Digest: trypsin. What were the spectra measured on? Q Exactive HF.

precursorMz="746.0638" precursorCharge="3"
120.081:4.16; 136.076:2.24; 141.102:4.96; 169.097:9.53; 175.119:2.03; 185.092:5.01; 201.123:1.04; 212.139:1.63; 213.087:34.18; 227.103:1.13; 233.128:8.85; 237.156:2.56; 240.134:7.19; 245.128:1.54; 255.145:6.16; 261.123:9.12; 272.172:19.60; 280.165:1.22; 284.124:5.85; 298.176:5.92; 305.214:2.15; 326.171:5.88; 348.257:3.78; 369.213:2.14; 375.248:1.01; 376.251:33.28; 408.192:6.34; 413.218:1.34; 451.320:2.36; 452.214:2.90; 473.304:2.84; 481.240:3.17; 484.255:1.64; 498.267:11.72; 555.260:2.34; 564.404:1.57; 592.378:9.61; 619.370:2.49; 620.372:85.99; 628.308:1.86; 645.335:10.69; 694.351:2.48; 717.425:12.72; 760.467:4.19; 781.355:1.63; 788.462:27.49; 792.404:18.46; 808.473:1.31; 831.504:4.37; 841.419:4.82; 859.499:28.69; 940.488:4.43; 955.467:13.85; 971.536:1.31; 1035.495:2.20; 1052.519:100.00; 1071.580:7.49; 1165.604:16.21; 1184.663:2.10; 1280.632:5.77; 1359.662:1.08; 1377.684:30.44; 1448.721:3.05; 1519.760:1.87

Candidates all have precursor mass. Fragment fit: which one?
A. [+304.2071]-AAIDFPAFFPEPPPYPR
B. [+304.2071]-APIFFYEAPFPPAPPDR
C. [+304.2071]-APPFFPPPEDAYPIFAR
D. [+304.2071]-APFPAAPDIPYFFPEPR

D

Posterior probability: 99%
Peak identities: 1052.52: y8 | 620.37: b3 | 213.09: int PD | 376.25: b1 | 1377.68: y11 | 859.50: b6 | 788.46: b5 | 272.17: y2 | 792.40: y6 | 1165.60: y9 | 955.47: y7 | 717.43: b4 | 498.27: y4 | 645.34: y5 | 592.38: a3 | 169.10: int PA | 261.12: int PY | 233.13: int PY-CO | 1071.58: b8 | 240.13: int PAA | 408.19: int PYF | 255.15: y2-NH3 | 326.17: int PDI | 284.12: int APD | 1280.63: y10 | 185.09: int PD-CO | 141.10: int PA-CO | 831.50: a6 | 760.47: a5 | 120.08: Imm-F | 348.26: a1 | 481.24: y4-NH3 | 1448.72: y12 | 452.21: int PAAPD | 473.30: b2 | 555.26: int PYFF | 136.08: Imm-Y | 1035.50: y8-NH3 | 305.21: intact tag | 1184.66: b9 | 175.12: y1 | 1519.76: y13 | 628.31: y5-NH3 | 484.26: int PFPAA | 781.36: int PYFFPE | 245.13: int PF | 413.22: int PFPA | 227.10: int PE | 1359.66: y11-H2O
Probably co-isolated: [+304.2071]-GM[+15.9949]GGAFVLVLYDEIK[+304.2071], 3+, precursor 746.09. Ions: 451.32: y1 | 564.40: y2 | 694.35: b5 | 808.47: y4 | 841.42: b6 | 940.49: b7 | 971.54: y5